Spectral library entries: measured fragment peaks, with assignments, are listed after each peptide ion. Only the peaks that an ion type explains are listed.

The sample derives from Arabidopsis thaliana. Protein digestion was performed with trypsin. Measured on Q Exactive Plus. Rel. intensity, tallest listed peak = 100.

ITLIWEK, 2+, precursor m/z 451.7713
74.061, 1 immonium T
84.081, 2 immonium K-NH3
86.097, 100 immonium L/I
129.102, 3 y_1-H2O
130.086, 2 y_1-NH3
147.113, 7 y_1
159.091, 9 immonium W
187.144, 23 a_2
197.128, 5 b_2-H2O
199.180, 3 int LI-CO
215.139, 14 b_2
227.175, 2 int LI
258.144, 3 y_2-H2O
276.155, 7 y_2
288.134, 1 int WE-CO
300.171, 2 int IW
310.212, 3 b_3-H2O
316.128, 4 int WE
328.223, 4 b_3
413.256, 1 int LIW
429.212, 2 int IWE
462.234, 20 y_3
514.301, 2 int TLIW
542.298, 1 int LIWE
575.318, 10 y_4
688.402, 15 y_5
771.437, 1 y_6-H2O
789.450, 16 y_6
Certainty: 0.99